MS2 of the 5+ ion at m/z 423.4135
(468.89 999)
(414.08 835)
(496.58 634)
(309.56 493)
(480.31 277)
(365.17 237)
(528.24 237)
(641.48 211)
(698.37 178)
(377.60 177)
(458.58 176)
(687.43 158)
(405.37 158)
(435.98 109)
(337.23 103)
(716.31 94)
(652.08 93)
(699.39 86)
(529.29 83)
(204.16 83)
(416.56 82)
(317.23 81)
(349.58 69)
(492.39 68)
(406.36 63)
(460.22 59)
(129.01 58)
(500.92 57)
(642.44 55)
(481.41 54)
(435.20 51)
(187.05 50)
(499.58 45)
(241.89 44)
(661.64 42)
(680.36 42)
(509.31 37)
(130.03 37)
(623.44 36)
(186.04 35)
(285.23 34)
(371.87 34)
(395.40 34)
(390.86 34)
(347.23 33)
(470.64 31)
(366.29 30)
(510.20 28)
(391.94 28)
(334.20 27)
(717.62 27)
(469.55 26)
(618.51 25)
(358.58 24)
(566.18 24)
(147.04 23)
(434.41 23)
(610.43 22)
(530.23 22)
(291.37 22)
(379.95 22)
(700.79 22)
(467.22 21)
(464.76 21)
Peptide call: LQFHDVAGDIFHQQC[Propionamide]KR
Confidence: 70%
Observed mass: 2112.031 Da
Identified fragments:
  377.60 y8^3
  435.98 y6^2
  458.58 y11^3
  652.08 y10^2
  687.43 y11^2
  716.31 y5-NH3

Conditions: The material is from Homo sapiens. Experimental condition: strain: HEK293T; material: Flag-immunopurified G6PD from cells; genotype: G6PD site-specific acetyl-lysine K432; extract: in-gel trypsin digest of G6PD band. Digestion: trypsin. MS2 spectra: CID, acquired on LTQ Orbitrap. Fragment masses are of low resolution, good to about 0.5 m/z.